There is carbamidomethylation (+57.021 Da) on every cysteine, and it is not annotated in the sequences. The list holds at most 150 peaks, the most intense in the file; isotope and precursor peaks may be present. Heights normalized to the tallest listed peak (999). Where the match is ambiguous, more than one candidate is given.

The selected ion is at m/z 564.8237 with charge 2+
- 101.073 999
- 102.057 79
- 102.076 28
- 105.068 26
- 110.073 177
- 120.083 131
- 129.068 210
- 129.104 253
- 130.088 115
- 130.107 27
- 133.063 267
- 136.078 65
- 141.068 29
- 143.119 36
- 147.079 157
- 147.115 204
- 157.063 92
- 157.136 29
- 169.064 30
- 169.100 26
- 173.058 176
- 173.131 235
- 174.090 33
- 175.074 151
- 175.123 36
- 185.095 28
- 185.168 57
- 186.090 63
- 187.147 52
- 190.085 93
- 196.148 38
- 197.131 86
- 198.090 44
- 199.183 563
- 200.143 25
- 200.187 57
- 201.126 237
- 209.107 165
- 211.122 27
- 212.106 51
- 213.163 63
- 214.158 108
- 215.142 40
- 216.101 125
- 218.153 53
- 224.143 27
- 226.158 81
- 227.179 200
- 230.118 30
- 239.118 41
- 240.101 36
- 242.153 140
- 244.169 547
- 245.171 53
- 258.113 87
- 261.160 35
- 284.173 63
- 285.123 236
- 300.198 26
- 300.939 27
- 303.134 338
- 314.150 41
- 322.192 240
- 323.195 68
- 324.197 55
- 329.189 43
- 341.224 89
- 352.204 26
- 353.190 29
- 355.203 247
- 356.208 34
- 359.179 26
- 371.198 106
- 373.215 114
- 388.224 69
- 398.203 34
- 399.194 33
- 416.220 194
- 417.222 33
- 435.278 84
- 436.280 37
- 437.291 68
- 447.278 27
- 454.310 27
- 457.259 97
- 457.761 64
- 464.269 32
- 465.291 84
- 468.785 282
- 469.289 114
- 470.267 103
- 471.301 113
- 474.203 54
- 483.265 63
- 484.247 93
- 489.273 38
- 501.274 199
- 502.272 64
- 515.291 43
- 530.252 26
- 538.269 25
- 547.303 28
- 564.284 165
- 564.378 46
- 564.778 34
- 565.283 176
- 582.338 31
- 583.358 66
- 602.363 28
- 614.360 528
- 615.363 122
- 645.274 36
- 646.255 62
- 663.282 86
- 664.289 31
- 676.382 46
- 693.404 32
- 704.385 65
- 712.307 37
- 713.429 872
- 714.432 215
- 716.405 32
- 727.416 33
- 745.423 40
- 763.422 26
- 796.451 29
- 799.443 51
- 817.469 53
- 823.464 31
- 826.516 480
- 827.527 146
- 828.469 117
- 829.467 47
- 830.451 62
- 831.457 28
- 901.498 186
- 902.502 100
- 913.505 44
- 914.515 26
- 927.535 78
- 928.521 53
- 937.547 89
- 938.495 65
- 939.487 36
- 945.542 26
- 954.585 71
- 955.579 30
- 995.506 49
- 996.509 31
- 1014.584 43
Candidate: SSQIVLQEPK (0.99)
Modifications: none; Calculated mass: 1127.6186 Da; Precursor mass error: +12.6 ppm; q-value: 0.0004; Protein: Uridine kinase (udk, A0AAW8RC54); Taxon: Carnobacterium divergens; Order taken from the database: none
Ions assigned: y1 +K = 147.115, y2 +P = 244.169, y3 +E = 373.215, y4 +Q = 501.274, y5 +L = 614.360, y6 +V = 713.429, y7 +I = 826.516, b2 +SS = 175.074, b3 +Q = 303.134, b4 +I = 416.220, b5 +V = 515.291, y1-18 = 129.104, y1-17 = 130.088, y2-18 = 226.158, y3-18 = 355.203, y4-18 = 483.265, y4-17 = 484.247, y8-17 = 937.547, y8-18^2 = 468.785, b2-18 = 157.063, b3-18 = 285.123, b4-17 = 399.194, a2 = 147.079, a4 = 388.224, int SQI = 329.189, int QIV = 341.224, int LQE = 371.198, int QIVL = 454.310, int VLQE = 470.267, immonium Q = 101.073, immonium E = 102.057, immonium Q iso1 = 102.076, y1-18 iso1 = 130.107, y2 iso1 = 245.171, y3-18 iso1 = 356.208, b4 iso1 = 417.222, y8-18^2 iso1 = 469.289, y4 iso1 = 502.272, y5 iso1 = 615.363, y6 iso1 = 714.432, y7 iso1 = 827.527

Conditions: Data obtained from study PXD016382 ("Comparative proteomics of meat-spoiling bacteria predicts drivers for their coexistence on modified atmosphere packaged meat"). The sample: material: bacterial cells; medium: meat simulation medium; time: exponential growth phase. The protein sample was treated with trypsin for digestion. Mass spectrometer: Q Exactive HF-X. Fragmentation method: HCD.